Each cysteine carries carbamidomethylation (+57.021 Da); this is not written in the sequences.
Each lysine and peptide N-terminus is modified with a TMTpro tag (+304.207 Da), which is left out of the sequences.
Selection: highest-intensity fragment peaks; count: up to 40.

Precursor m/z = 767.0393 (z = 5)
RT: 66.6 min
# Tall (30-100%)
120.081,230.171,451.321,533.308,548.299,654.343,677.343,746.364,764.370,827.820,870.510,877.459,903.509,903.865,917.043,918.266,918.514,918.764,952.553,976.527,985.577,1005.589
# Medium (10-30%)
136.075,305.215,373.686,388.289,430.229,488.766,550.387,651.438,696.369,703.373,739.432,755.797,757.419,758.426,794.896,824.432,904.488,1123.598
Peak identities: no assignments
Rank 1: unidentified
Measured neutral mass: 3830.160 Da

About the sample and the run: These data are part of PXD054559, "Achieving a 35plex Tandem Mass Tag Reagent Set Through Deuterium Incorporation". The specimen is from Homo sapiens. Sample details: material: cells. The protein sample was treated with trypsin for digestion. Which fragmentation method? HCD.